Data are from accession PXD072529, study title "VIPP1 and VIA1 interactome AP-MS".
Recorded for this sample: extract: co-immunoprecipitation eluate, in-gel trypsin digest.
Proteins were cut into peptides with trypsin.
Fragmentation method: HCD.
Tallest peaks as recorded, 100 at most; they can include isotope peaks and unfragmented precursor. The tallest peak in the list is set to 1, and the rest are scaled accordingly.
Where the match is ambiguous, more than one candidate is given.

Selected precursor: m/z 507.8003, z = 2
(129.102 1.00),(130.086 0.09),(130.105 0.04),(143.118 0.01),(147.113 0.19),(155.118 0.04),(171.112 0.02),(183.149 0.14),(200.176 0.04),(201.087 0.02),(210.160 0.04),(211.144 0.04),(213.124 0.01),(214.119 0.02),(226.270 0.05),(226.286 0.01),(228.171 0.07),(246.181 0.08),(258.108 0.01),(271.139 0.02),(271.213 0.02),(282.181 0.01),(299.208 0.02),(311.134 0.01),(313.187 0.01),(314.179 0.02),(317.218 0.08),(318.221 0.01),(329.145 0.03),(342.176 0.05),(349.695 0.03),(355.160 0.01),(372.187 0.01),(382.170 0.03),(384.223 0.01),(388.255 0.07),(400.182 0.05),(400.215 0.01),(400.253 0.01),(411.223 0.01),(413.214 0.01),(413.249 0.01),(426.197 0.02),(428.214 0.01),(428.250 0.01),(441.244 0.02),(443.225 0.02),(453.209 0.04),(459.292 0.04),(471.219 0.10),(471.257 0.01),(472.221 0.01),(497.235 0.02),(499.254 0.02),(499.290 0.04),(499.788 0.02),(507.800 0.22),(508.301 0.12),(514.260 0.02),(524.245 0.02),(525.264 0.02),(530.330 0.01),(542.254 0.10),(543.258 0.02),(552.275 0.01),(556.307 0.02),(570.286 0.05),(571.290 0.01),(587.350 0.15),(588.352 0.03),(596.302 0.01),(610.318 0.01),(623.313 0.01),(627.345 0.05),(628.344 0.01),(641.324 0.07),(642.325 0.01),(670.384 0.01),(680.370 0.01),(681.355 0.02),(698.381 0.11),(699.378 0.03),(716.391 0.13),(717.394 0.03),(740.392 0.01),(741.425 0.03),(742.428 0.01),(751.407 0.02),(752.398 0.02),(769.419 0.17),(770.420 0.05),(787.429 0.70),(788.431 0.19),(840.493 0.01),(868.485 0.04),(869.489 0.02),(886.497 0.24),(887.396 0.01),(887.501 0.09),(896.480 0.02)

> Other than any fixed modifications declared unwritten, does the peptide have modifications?
No modifications to list.

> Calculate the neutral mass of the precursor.
From (m/z − 1.00728) × 2 we get 1013.586 Da.

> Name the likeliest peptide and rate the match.
KVAEGAAAAVK
Probability: 99%
Other possibilities: nothing close

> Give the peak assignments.
129.102  y1-H2O
130.086  y1-NH3
130.105  y1-H2O isotope
143.118  int(VA-CO)
147.113  y1
171.112  int(VA)
200.176  a2
201.087  int(AE)
210.160  b2-H2O
211.144  b2-NH3
214.119  int(AAA)
228.171  b2
246.181  y2
258.108  int(AEG)
271.139  int(GAAA)
271.213  a3
282.181  b3-NH3
299.208  b3
313.187  int(AAAV)
314.179  b7++
317.218  y3
318.221  y3 isotope
329.145  int(AEGA)
349.695  b8++
388.255  y4
400.253  a4
411.223  b4-NH3
428.250  b4
459.292  y5
499.290  prec-NH3++
499.788  prec-NH3++ isotope
507.800  prec++
508.301  prec++ isotope
530.330  y6
556.307  b6
587.350  y7
588.352  y7 isotope
610.318  b7-NH3
627.345  b7
628.344  b7 isotope
670.384  a8
680.370  b8-H2O
681.355  b8-NH3
698.381  b8
699.378  b8 isotope
716.391  y8
717.394  y8 isotope
741.425  a9
742.428  a9 isotope
751.407  b9-H2O
752.398  b9-NH3
769.419  b9
770.420  b9 isotope
787.429  y9
788.431  y9 isotope
840.493  a10
868.485  b10
869.489  b10 isotope
886.497  y10
887.501  y10 isotope

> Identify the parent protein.
TROVE domain-containing protein (CHLRE_17g725750v5, A0A2K3CQL0, Chlamydomonas reinhardtii), residues 269 to 279.

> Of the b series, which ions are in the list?
b2, b3, b4, b6, b7, b8, b9 and b10.

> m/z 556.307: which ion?
For m/z 556.307, the assignment is b6: the first 6 residues (KVAEGA), charge 1+.

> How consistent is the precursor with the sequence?
Since the calculated m/z is 507.8007, the error works out to -0.9 ppm.